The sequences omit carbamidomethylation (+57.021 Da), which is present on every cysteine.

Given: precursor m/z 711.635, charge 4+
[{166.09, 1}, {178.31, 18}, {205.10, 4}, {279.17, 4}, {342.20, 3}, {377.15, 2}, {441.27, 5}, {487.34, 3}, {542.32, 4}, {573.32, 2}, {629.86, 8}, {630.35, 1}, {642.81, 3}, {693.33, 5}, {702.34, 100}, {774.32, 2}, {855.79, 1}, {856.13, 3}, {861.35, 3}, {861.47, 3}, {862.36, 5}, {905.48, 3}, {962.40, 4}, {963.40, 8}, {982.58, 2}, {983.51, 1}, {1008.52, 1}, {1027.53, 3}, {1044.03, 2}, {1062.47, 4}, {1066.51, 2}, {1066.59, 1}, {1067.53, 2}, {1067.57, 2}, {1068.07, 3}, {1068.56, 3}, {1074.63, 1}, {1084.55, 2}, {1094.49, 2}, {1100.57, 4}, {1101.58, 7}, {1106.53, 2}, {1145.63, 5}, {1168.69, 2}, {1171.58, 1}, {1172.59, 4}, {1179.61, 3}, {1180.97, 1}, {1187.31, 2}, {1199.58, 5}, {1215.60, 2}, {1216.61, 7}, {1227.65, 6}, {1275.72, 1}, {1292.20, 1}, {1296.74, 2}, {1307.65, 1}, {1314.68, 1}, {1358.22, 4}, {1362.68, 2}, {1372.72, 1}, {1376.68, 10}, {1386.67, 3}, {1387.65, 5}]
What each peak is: 629.86 = z12++, 1227.65 = c24++, 542.32 = c10++, 279.17 = y2, 1179.61 = z23++, 861.47 = c25+++, 487.34 = c4, 905.48 = z26+++, 856.13 = b25+++ isotope, 1044.03 = z20++, 982.58 = c9, 1008.52 = y19++, 855.79 = b25+++, 1074.63 = z10, 1066.59 = b10, 1372.72 = c13, 166.09 = y1
Interpretation: LRVTTVASHTSDSDVPSGVTEVVVKLF, probable
Modifications: none
Formula: C125H207N33O42
Matched intensity: 16%
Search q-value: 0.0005
Species: Homo sapiens

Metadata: The sample originates from Homo sapiens. The enzyme used for digestion was chymotrypsin. Fragmentation was carried out by EThcD.